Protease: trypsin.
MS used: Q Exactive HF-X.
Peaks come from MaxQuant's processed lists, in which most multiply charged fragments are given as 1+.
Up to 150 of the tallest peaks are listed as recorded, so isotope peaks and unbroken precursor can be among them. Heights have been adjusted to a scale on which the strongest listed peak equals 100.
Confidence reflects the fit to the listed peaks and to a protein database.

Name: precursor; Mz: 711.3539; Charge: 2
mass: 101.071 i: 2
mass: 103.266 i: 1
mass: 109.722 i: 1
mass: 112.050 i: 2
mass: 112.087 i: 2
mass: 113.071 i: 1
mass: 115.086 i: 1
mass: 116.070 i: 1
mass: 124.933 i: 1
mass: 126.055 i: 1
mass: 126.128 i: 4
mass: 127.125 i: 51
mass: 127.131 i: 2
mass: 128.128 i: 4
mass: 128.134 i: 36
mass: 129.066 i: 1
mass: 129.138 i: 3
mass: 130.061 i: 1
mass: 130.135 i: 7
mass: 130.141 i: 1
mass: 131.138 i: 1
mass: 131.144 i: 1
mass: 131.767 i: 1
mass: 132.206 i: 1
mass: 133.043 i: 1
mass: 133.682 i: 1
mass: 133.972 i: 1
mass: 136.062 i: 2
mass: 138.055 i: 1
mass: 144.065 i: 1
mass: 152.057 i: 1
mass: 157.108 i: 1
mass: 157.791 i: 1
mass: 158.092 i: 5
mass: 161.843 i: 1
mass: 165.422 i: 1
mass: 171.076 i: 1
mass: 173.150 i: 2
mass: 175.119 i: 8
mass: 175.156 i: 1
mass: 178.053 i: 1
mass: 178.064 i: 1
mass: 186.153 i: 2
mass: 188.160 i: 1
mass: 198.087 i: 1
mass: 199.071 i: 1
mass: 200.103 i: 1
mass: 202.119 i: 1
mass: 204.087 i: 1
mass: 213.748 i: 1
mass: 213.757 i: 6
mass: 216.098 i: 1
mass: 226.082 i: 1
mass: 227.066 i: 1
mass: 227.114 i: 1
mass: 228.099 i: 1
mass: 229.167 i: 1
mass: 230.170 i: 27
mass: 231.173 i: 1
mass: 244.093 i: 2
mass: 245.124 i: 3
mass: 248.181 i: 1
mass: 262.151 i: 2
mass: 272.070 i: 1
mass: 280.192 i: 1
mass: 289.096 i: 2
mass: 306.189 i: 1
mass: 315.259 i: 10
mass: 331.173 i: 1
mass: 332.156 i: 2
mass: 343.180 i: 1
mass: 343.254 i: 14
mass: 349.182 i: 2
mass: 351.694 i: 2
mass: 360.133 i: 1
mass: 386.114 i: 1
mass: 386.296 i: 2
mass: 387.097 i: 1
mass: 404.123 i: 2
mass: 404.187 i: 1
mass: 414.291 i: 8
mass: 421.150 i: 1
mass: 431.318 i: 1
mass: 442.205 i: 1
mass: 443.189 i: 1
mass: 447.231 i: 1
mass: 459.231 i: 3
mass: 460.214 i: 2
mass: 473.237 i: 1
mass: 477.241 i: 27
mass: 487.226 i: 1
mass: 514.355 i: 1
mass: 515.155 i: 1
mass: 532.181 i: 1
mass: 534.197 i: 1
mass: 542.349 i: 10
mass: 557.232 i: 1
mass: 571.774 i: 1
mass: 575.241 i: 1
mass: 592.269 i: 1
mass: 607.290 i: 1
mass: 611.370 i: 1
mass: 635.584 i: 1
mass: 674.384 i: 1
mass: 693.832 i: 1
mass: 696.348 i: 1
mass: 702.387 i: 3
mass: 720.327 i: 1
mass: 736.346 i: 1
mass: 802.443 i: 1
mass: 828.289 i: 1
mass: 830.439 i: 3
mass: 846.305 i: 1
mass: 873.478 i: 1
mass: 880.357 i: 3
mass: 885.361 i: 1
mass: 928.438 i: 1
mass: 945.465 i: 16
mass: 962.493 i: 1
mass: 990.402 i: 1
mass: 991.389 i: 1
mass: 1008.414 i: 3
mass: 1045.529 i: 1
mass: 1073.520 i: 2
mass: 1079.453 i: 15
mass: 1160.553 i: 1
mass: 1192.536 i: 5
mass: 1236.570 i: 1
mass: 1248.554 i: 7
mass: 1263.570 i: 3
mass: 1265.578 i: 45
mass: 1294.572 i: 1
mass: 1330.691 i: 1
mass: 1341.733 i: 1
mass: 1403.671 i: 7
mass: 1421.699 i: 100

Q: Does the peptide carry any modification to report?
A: Yes. Mods: a TMT 6/10/11-plex tag on the N-terminus and carbamidomethylation on C4.

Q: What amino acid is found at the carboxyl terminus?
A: Arginine, symbol R.

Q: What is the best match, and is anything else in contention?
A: [+229.1629]-LAQC[+57.0215]QDQSSR
Confidence: 99%
Other candidates: none close

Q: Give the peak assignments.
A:
101.071 → immonium Q
112.087 → immonium R-NH3
126.128 → reporter
127.125 → reporter
127.131 → reporter
128.128 → reporter
128.134 → reporter
129.138 → reporter
130.135 → reporter
130.141 → reporter
131.138 → reporter
131.144 → reporter
133.043 → immonium C(cam)
157.108 → y1-H2O
158.092 → y1-NH3
175.119 → y1
230.170 → intact tag
231.173 → intact tag 13C
245.124 → y2-NH3
262.151 → y2
315.259 → a1
331.173 → y3-H2O
332.156 → y3-NH3
343.254 → b1
349.182 → y3
360.133 → int. AQC[+57.0215]
386.296 → a2
404.123 → int. C[+57.0215]QD
414.291 → b2
459.231 → y4-H2O
460.214 → y4-NH3
477.241 → y4
514.355 → a3
532.181 → int. QC[+57.0215]QD
542.349 → b3
575.241 → y5-NH3
592.269 → y5
674.384 → a4
702.387 → b4
720.327 → y6
802.443 → a5
830.439 → b5
880.357 → y7
928.438 → b6-NH3
945.465 → b6
990.402 → y8-H2O
991.389 → y8-NH3
1008.414 → y8
1045.529 → a7
1073.520 → b7
1079.453 → y9
1160.553 → b8
1421.699 → precursor

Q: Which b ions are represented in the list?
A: b1, b2, b3, b4, b5, b6, b7 and b8.

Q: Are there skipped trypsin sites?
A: No site was missed.

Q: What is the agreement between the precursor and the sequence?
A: The mass error is +0.1 ppm, as the calculated m/z is 711.3539.